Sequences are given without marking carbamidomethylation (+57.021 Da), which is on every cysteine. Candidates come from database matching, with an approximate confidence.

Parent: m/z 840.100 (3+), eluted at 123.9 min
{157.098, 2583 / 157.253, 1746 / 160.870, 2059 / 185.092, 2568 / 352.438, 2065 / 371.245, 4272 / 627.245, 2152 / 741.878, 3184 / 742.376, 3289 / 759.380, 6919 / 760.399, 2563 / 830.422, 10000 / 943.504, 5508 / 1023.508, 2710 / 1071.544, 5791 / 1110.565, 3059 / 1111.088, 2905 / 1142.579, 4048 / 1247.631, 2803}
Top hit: SPNPSLLHLCGSLAQLACVEPVR (prob. 90%)
Theoretical neutral mass: 2517.2832 Da; Bonds covered: 8 of 22; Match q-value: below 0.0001; Taxon: Homo sapiens
Fragment matches:
| m/z | ion |
|---|---|
| 157.098 | a2 |
| 185.092 | b2 |
| 371.245 | y3 |
| 759.380 | y6 |
| 830.422 | y7 |
| 943.504 | y8 |
| 1071.544 | y9 |
| 1110.565 | y20++ |
| 1142.579 | y10 |

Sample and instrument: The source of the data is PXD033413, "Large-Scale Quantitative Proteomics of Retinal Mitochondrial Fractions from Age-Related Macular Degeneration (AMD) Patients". Sampled organism(s): Homo sapiens. Experimental condition: material: retinal pigment epithelium, organelle-enriched fraction; clinical group: no AMD (Minnesota Grading System stage 1). Digestion of the proteins employed trypsin. Mass spectrometer used: Orbitrap Fusion Lumos.